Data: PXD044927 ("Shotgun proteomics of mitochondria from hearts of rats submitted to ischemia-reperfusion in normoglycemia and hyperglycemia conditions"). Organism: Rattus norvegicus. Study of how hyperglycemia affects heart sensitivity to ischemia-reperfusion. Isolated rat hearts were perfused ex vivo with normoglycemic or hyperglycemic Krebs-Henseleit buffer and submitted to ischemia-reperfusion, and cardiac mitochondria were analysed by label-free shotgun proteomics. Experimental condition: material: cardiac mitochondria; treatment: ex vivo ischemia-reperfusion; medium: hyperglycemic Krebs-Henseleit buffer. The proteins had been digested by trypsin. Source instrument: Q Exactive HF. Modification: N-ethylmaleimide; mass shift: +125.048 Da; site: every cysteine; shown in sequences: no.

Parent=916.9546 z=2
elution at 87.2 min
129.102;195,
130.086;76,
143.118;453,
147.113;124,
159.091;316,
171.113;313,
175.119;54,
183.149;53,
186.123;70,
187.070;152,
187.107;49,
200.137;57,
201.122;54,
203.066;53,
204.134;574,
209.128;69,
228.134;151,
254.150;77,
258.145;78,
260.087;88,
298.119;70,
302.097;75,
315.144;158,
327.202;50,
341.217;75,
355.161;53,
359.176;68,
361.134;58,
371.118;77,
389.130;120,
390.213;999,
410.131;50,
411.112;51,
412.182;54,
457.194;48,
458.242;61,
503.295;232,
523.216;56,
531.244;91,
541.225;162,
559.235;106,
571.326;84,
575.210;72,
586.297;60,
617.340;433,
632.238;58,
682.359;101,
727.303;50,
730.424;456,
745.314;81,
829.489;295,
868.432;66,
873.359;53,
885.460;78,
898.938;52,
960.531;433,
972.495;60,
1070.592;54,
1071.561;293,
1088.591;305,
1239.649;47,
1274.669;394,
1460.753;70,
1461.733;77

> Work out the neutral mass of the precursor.
Using (m/z − 1.00728) × 2, the mass is 1831.895 Da.

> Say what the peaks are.
147.113 y1, 204.134 y2, 390.213 y3, 503.295 y4, 617.340 y5, 730.424 y6, 829.489 y7, 960.531 y8, 1088.591 y9, 1274.669 y10, 171.113 b2, 258.145 b3, 559.235 b6, 745.314 b7, 129.102 y1-H2O, 130.086 y1-NH3, 186.123 y2-H2O, 187.107 y2-NH3, 1071.561 y9-NH3, 355.161 b4-H2O, 412.182 b5-H2O, 541.225 b6-H2O, 727.303 b7-H2O, 143.118 a2, 187.070 int. GE, 200.137 int. LN-CO, 201.122 int. LS, 203.066 int. SD, 228.134 int. LN, 260.087 int. SDG, 302.097 int. DGE, 315.144 int. WQ, 327.202 int. VLN, 341.217 int. LNI, 359.176 int. QMV, 389.130 int. SDGE, 458.242 int. MVLN, 159.091 imm W

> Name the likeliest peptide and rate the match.
GLSDGEWQMVLNIWGK
Chance of being right: 0.99
Lower-ranked matches: -

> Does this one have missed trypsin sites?
No missed sites.

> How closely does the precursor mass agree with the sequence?
The expected m/z is 916.9536, making the error +1.1 ppm.

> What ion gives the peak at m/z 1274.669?
m/z 1274.669: y10, the last 10 residues (WQMVLNIWGK), charge 1+.

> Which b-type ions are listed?
b2, b3, b6 and b7.